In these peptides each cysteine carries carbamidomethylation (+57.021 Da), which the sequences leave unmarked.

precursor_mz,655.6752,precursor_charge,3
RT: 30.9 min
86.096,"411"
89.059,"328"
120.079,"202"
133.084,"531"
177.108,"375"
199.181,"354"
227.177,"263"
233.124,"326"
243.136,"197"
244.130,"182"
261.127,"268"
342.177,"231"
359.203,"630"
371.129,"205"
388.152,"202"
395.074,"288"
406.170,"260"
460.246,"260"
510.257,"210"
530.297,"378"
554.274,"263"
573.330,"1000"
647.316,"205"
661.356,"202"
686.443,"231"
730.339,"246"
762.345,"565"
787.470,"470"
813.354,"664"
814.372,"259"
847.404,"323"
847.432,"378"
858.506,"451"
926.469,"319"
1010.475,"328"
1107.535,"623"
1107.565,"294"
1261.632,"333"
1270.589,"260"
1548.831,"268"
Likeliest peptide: LIADSIAM[+15.9949]FEATLITPSR 90%
Modified residues: oxidation on M8; Chemical formula: C87H145N21O28S; Monoisotopic mass: 1964.0289 Da; Error: -12.8 ppm; Bonds covered: 7 of 17; Measured neutral mass: 1964.004 Da; Residues the ladder does not order: A3-E10, T12-L13, P16-R18
Interpreted peaks: 573.330 (y5), 359.203 (y3), 1107.535 (b10), 787.470 (y7), 858.506 (y8), 86.096 (imm(L/I)), 199.181 (a2), 1261.632 (b12-H2O), 926.469 (y17++), 227.177 (b2), 460.246 (y4), 342.177 (y3-NH3), 120.079 (imm(F))

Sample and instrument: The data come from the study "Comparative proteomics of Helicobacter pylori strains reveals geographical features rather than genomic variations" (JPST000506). Conditions of this sample: organism: Helicobacter pylori. The protease here was trypsin.